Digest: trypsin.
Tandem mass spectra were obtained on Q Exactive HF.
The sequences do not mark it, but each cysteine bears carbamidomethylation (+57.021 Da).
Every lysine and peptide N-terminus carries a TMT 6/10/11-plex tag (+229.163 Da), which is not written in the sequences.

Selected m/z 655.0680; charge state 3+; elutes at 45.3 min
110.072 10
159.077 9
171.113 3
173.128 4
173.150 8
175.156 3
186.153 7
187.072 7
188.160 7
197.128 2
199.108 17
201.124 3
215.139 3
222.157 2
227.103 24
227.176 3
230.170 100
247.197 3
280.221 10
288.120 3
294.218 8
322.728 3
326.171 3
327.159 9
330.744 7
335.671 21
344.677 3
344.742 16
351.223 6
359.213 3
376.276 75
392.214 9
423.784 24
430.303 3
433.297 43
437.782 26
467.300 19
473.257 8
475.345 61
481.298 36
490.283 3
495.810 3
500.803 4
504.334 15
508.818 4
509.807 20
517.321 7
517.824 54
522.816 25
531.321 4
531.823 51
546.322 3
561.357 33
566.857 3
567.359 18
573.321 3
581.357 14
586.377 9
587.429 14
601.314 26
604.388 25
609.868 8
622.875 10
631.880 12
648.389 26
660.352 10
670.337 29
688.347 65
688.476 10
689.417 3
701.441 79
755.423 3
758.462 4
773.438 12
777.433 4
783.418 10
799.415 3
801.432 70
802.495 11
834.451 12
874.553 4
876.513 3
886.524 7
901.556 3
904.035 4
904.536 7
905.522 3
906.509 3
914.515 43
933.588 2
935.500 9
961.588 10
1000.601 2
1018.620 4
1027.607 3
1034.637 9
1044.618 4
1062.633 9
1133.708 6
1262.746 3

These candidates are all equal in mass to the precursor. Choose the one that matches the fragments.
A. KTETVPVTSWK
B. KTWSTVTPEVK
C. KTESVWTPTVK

B fits best. Looking at matched b and y ions, we get 5 for A, 20 for B and 7 for C.

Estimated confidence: 0.99
Labelled peaks: whole tag = 230.170, b1^2 = 294.218, int. PEV = 326.171, b2^2 = 344.742, y4^2 = 351.223, y1 = 376.276, b3^2 = 437.782, y2 = 475.345, b4^2 = 481.298, b5-H2O^2 = 522.816, b5^2 = 531.823, b6^2 = 581.357, y3-H2O = 586.377, b1 = 587.429, y3 = 604.388, b7-H2O^2 = 622.875, b7^2 = 631.880, b2 = 688.476, y4 = 701.441, y5 = 802.495, b3 = 874.553, y6 = 901.556, a4 = 933.588, b4 = 961.588, a5 = 1034.637, b5-H2O = 1044.618, b5 = 1062.633, b7 = 1262.746